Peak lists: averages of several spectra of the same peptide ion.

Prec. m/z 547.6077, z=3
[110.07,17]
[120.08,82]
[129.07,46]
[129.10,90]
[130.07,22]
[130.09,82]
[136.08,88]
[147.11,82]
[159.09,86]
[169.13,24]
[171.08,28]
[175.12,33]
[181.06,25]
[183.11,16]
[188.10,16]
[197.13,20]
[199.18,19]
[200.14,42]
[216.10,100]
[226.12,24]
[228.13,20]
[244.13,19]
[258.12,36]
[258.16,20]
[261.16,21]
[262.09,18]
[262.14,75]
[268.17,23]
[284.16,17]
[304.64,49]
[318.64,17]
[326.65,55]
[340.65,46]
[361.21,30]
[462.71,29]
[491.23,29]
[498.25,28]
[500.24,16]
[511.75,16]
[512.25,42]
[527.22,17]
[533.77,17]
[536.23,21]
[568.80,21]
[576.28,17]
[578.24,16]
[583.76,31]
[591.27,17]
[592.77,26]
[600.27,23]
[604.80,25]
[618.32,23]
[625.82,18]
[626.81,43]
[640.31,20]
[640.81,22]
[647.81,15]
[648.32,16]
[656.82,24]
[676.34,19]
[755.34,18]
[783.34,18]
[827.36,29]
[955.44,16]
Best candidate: TNILAEFPVAWVDK, carrying a potassium ion in place of a proton (+37.956 Da) at an undetermined site - secure
Peaks accounted for:
[110.07,17] (unknown)
[120.08,82] (imm F)
[129.07,46] (unknown)
[129.10,90] (y1-H2O)
[130.07,22] (unknown)
[130.09,82] (y1-NH3)
[136.08,88] (unknown)
[147.11,82] (y1)
[159.09,86] (imm W)
[169.13,24] (unknown)
[171.08,28] (unknown)
[175.12,33] (unknown)
[181.06,25] (unknown)
[183.11,16] (unknown)
[188.10,16] (a2)
[197.13,20] (unknown)
[199.18,19] (unknown)
[200.14,42] (unknown)
[216.10,100] (b2)
[226.12,24] (unknown)
[228.13,20] (unknown)
[244.13,19] (y2-H2O)
[258.12,36] (unknown)
[258.16,20] (unknown)
[261.16,21] (unknown)
[262.09,18] (unknown)
[262.14,75] (y2)
[268.17,23] (int. PVA)
[284.16,17] (unknown)
[304.64,49] (unknown)
[318.64,17] (unknown)
[326.65,55] (unknown)
[340.65,46] (unknown)
[361.21,30] (y3)
[462.71,29] (unknown)
[491.23,29] (unknown)
[498.25,28] (unknown)
[500.24,16] (unknown)
[511.75,16] (unknown)
[512.25,42] (unknown)
[527.22,17] (unknown)
[533.77,17] (unknown)
[536.23,21] (unknown)
[568.80,21] (unknown)
[576.28,17] (unknown)
[578.24,16] (unknown)
[583.76,31] (unknown)
[591.27,17] (y10-H2O 2+)
[592.77,26] (unknown)
[600.27,23] (y10 2+)
[604.80,25] (unknown)
[618.32,23] (y5)
[625.82,18] (unknown)
[626.81,43] (unknown)
[640.31,20] (unknown)
[640.81,22] (unknown)
[647.81,15] (y11-H2O 2+)
[648.32,16] (y11-NH3 2+)
[656.82,24] (y11 2+)
[676.34,19] (unknown)
[755.34,18] (unknown)
[783.34,18] (unknown)
[827.36,29] (b7)
[955.44,16] (unknown)

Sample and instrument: The sample was obtained from Escherichia coli. Ion dissociation was performed by HCD.